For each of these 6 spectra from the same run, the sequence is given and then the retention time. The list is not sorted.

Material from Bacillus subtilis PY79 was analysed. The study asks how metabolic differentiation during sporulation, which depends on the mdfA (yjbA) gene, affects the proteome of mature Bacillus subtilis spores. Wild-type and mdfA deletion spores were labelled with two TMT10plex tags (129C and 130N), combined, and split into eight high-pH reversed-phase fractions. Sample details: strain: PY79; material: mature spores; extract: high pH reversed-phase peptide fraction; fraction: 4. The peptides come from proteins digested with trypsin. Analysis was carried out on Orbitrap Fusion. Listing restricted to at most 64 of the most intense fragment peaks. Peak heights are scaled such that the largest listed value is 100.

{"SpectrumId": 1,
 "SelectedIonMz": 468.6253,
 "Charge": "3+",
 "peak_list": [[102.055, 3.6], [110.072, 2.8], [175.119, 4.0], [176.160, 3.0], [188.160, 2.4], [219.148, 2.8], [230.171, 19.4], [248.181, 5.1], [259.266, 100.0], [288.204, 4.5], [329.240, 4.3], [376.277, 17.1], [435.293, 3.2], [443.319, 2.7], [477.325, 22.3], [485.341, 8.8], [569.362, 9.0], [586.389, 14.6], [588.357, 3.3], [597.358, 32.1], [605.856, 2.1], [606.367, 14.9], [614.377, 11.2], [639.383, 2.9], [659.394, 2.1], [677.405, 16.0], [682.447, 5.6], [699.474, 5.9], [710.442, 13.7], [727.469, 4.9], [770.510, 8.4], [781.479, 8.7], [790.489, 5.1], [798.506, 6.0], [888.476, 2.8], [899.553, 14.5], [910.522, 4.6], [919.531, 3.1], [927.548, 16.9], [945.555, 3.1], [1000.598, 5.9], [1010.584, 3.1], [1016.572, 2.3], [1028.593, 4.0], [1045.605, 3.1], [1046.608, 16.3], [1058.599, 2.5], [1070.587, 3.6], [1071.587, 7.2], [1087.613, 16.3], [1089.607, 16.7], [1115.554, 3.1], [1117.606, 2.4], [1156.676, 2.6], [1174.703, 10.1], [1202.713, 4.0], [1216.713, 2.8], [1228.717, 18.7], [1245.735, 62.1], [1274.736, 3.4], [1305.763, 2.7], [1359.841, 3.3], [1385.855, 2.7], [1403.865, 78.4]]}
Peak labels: 102.06 (E immonium); 230.17 (cleaved tag); 329.24 (b1); 376.28 (y1); 477.33 (y2); 485.34 (b2); 586.39 (a3); 588.36 (y3-H2O); 597.36 (b3-NH3); 606.37 (y3); 659.39 (y4-H2O); 677.41 (y4); 699.47 (a4); 710.44 (b4-NH3); 727.47 (b4); 770.51 (a5); 781.48 (b5-NH3); 790.49 (y5); 798.51 (b5); 899.55 (a6); 910.52 (b6-NH3); 919.53 (y6); 927.55 (b6); 1000.60 (a7); 1010.58 (b7-H2O); 1028.59 (b7); 1058.60 (y7-NH3); 1403.87 (precursor)
Candidate: [+229.1629]-VREIAETK[+229.1629]
Match probability: 0.99
Could also be: none close
RT (min): 31.3

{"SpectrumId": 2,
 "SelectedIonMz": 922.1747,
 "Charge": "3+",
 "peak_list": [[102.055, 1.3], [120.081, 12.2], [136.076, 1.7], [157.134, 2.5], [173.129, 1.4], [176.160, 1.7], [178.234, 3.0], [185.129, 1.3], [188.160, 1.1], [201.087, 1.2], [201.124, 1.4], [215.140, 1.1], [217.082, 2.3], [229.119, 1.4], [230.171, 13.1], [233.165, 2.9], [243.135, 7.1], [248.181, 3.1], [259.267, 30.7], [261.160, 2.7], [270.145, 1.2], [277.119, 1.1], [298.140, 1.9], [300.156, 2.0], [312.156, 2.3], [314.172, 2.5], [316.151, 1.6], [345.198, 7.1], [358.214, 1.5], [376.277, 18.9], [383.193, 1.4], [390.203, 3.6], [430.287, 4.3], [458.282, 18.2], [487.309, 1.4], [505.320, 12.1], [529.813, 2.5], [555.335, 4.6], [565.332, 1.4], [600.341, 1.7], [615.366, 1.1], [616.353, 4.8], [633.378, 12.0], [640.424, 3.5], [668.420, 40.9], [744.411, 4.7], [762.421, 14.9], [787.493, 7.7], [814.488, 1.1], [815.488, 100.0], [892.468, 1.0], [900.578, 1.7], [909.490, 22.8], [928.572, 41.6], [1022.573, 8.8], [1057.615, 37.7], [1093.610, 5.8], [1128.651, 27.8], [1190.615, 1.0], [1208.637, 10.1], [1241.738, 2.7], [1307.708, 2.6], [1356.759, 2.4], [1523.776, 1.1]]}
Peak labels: 102.06 (E immonium); 120.08 (F immonium); 157.13 (int AI-CO); 173.13 (int TV-CO); 185.13 (int AI); 201.09 (int EA); 201.12 (int TV); 215.14 (int IE-CO); 217.08 (int DT); 229.12 (int ID); 230.17 (cleaved tag); 233.17 (int LF-CO); 243.14 (int IE); 261.16 (int LF); 277.12 (int FE); 298.14 (int DTV-H2O); 300.16 (int AID); 314.17 (int IEA); 316.15 (int DTV); 345.20 (b1); 358.21 (int PLF); 376.28 (y1); 390.20 (int FIE); 430.29 (a2); 458.28 (b2); 487.31 (y2-H2O); 505.32 (y2); 555.34 (b3); 600.34 (int PLFIE); 615.37 (y3-H2O); 616.35 (y3-NH3); 633.38 (y3); 640.42 (a4); 668.42 (b4); 744.41 (y4-H2O); 762.42 (y4); 787.49 (a5); 815.49 (b5); 892.47 (y5-NH3); 900.58 (a6); 909.49 (y5); 928.57 (b6); 1022.57 (y6); 1057.62 (b7); 1093.61 (y7); 1128.65 (b8); 1208.64 (y8); 1241.74 (b9); 1307.71 (y9); 1356.76 (b10); 1523.78 (y11)
Candidate: [+229.1629]-DIPLFIEAIDTVDALFEQEK[+229.1629]
Match probability: 0.99
Could also be: none close
RT (min): 114.4

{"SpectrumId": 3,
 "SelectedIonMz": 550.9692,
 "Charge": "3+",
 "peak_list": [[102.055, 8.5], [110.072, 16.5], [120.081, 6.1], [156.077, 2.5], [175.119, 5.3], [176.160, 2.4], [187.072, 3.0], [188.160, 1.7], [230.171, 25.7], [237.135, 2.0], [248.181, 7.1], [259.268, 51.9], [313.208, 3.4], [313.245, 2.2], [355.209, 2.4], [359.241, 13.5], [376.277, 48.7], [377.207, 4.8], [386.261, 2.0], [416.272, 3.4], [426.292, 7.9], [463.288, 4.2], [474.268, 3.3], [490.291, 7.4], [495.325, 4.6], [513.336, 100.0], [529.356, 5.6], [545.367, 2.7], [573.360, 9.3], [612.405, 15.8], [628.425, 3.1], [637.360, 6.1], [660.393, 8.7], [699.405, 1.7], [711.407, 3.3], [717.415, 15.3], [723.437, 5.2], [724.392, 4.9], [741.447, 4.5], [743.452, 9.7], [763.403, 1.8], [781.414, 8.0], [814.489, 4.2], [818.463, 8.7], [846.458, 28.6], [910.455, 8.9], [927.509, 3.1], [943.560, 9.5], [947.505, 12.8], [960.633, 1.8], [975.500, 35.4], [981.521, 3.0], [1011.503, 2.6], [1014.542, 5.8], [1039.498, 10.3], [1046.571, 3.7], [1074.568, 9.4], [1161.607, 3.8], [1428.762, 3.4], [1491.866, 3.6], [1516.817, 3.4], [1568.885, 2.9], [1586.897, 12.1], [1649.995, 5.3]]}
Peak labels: 102.06 (E immonium); 110.07 (H immonium); 120.08 (F immonium); 187.07 (int GE); 230.17 (cleaved tag); 237.14 (int VH); 376.28 (y1); 377.21 (b1); 426.29 (b2-CH4SO); 490.29 (b2); 495.33 (y2-H2O); 513.34 (y2); 573.36 (b3-CH4SO); 612.41 (y3); 637.36 (b3); 660.39 (b4-CH4SO); 717.42 (b5-CH4SO); 723.44 (y4-H2O); 724.39 (b4); 741.45 (y4); 763.40 (b5-H2O); 781.41 (b5); 846.46 (b6-CH4SO); 910.46 (b6); 927.51 (y6); 975.50 (b7-CH4SO); 1011.50 (a7); 1014.54 (y7); 1039.50 (b7); 1074.57 (b8-CH4SO); 1161.61 (y8)
Candidate: [+229.1629]-M[+15.9949]LFSGEEVHK[+229.1629]
Match probability: 0.99
Could also be: none close
RT (min): 45.4

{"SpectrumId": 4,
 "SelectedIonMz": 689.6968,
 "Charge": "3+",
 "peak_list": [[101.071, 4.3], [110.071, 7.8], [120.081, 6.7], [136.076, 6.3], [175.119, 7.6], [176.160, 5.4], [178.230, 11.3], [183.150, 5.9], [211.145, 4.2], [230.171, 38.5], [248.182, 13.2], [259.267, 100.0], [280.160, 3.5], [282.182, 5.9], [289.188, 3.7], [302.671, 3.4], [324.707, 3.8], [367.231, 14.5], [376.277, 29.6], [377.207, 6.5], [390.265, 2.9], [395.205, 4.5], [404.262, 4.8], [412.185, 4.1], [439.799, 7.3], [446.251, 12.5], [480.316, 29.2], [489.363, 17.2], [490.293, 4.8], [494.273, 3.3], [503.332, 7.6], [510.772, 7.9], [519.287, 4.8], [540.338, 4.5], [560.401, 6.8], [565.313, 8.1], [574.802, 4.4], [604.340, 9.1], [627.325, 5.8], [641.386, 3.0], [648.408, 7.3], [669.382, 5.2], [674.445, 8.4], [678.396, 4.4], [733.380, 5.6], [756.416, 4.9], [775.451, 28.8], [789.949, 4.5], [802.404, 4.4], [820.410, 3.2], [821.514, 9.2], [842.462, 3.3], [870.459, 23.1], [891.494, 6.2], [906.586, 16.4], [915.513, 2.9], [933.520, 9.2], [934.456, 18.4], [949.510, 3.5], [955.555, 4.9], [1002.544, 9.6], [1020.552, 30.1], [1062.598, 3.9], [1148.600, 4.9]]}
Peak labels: 136.08 (Y immonium); 175.12 (y1); 230.17 (cleaved tag); 282.18 (int PLA); 377.21 (b1); 395.21 (y3); 490.29 (b2); 494.27 (y4); 540.34 (b3-CH4SO); 565.31 (y5); 604.34 (b3); 669.38 (b4-CH4SO); 678.40 (y6); 733.38 (b4); 756.42 (b5-CH4SO); 775.45 (y7); 802.40 (b5-H2O); 820.41 (b5); 870.46 (b6-CH4SO); 915.51 (y9-H2O); 933.52 (y9); 934.46 (b6); 1002.54 (y10-H2O); 1020.55 (y10)
Candidate: [+229.1629]-M[+15.9949]LNESNISGTPLAVGYR
Match probability: 0.99
Could also be: none close
Looks chimeric with: [+229.1629]-HLPAQDEQVFNAIK[+229.1629] [z=3] - 376.28 (y1); 480.32 (b2); 489.36 (y2); 560.40 (y3); 648.41 (b4); 674.45 (y4); 821.51 (y5); 891.49 (b6); 1148.60 (b8)
RT (min): 59.7

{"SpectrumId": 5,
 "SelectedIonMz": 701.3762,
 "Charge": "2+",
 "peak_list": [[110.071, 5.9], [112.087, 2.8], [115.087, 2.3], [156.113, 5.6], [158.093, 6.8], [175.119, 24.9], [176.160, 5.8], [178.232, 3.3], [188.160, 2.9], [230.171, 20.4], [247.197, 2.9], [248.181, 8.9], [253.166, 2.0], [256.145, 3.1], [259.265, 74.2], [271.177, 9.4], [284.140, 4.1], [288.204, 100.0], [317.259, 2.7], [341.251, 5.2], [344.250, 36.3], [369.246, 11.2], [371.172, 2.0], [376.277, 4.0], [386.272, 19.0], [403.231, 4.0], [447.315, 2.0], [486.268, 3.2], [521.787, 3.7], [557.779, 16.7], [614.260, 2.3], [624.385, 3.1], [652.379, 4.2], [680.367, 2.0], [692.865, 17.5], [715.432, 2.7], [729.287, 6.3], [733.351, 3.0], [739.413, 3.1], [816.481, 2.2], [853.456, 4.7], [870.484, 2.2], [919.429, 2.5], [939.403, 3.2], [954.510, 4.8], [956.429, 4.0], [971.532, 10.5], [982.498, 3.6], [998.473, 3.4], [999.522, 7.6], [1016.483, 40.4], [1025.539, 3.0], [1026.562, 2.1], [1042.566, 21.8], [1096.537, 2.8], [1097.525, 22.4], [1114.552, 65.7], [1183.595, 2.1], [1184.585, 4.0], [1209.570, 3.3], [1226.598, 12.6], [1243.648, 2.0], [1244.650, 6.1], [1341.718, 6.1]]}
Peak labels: 112.09 (R-NH3 immonium); 158.09 (y1-NH3); 175.12 (y1); 230.17 (cleaved tag); 256.15 (int PW-CO); 271.18 (y2-NH3); 284.14 (int PW); 288.20 (y2); 371.17 (int PWS); 386.27 (b1); 403.23 (y3); 557.78 (b7++); 614.26 (int PWSNE); 652.38 (b3-NH3); 692.87 (precursor-NH3++); 729.29 (int PWSNED); 733.35 (y6); 739.41 (b4-NH3); 853.46 (b5-NH3); 870.48 (b5); 919.43 (y7); 971.53 (a6); 982.50 (b6-NH3); 998.47 (y8-H2O); 999.52 (b6); 1016.48 (y8); 1096.54 (b7-H2O); 1097.53 (b7-NH3); 1114.55 (b7)
Candidate: [+229.1629]-RPWSNEDLR
Match probability: 0.99
Could also be: none close
RT (min): 30.6

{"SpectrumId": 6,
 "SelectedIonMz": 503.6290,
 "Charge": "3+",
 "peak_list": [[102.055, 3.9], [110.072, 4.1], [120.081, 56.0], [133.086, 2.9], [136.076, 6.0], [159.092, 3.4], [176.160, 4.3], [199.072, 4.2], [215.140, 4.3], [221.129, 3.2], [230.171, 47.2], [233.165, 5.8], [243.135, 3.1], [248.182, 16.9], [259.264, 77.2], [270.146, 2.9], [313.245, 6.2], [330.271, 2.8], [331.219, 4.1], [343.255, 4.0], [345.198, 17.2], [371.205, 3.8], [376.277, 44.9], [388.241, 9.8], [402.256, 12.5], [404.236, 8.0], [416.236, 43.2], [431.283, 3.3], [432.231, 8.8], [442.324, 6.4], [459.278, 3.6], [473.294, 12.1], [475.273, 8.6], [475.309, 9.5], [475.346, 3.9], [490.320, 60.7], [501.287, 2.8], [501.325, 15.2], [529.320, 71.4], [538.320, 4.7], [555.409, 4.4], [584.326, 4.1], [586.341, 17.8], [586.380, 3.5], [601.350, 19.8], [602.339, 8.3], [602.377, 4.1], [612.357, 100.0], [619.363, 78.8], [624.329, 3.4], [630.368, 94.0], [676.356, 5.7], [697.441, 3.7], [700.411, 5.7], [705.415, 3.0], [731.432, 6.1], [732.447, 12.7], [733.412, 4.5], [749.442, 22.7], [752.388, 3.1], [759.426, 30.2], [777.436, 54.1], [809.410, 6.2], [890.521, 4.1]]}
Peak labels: 102.06 (E immonium); 120.08 (F immonium); 215.14 (int IT); 230.17 (cleaved tag); 243.14 (int IE); 345.20 (b1); 376.28 (y1); 388.24 (a2); 416.24 (b2); 473.29 (y2-NH3); 490.32 (y2); 501.33 (a3); 529.32 (b3); 538.32 (y7-H2O++); 601.35 (y3-H2O); 602.34 (y3-NH3); 602.38 (a4); 612.36 (b4-H2O); 619.36 (y3); 630.37 (b4); 732.45 (y4); 749.44 (a5); 759.43 (b5-H2O); 777.44 (b5); 890.52 (b6)
Candidate: [+229.1629]-DAITFIENK[+229.1629]
Match probability: 0.99
Could also be: none close
RT (min): 67.3